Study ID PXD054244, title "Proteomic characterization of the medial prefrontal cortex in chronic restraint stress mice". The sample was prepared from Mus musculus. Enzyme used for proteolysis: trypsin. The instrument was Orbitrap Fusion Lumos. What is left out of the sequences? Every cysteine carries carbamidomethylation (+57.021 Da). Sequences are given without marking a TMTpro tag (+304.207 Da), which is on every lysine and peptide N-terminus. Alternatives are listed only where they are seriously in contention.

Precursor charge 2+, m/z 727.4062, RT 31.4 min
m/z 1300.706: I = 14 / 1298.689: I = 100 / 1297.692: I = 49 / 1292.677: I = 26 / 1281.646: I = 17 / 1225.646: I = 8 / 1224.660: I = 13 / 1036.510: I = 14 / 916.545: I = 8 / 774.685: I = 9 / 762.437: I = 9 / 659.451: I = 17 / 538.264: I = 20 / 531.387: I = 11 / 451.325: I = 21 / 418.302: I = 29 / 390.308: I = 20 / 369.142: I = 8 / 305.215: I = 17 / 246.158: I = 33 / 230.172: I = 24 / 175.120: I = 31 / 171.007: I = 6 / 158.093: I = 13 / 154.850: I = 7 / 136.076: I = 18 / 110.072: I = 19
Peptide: IIQQEYEAR
Estimated probability: 0.99
Modified residues: only the fixed ones | Chemical formula: C58[13C]7H105N15[15N]2O20 | Calculated monoisotopic mass: 1452.7897 Da | Mass error: +5.6 ppm | Backbone bonds with an ion: 6 of 8 | Species: Mus musculus | Measured neutral mass: 1452.798 Da
Peaks accounted for: 136.08 imm Y, 158.09 y(1)-NH3+, 175.12 y(1)+, 246.16 y(2)+, 305.22 tag ion, 390.31 a(1)+, 418.30 b(1)+, 531.39 b(2)+, 538.26 y(4)+, 659.45 b(3)+, 916.55 b(5)+, 1036.51 y(8)+